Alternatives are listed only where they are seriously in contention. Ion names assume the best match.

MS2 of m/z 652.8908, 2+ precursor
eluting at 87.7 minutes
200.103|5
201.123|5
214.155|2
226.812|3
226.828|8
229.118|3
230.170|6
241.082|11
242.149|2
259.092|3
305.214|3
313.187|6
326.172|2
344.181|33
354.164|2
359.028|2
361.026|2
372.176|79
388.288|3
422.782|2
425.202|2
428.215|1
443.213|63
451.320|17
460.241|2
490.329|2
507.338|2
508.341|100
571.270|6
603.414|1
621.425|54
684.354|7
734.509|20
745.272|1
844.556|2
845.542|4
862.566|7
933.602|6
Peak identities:
- 200.103: internal-AQ
- 201.123: internal-DI-CO
- 214.155: internal-QL-CO
- 229.118: internal-DI
- 241.082: b2-H2O
- 242.149: internal-QL
- 259.092: b2
- 305.214: tag ion
- 313.187: internal-IAQ
- 344.181: a3
- 354.164: b3-H2O
- 372.176: b3
- 425.202: b4-H2O
- 428.215: internal-DIAQ
- 443.213: b4
- 451.320: y1
- 490.329: y2-H2O
- 508.341: y2
- 571.270: b5
- 603.414: y3-H2O
- 621.425: y3
- 684.354: b6
- 734.509: y4
- 845.542: y5-NH3
- 862.566: y5
- 933.602: y6
Proposed sequence: [+42.0106]-TDIAQLLGK[+304.2071] [very high, 99%]
Molecular formula: C52[13C]7H102N12[15N]2O18
Precursor error: -0.1 ppm
Bond coverage: 7 of 8
Observed mass: 1303.767 Da
Order taken from the database: T1-D2

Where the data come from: Enzymatic digestion was performed using trypsin. Data were collected on Orbitrap Fusion Lumos.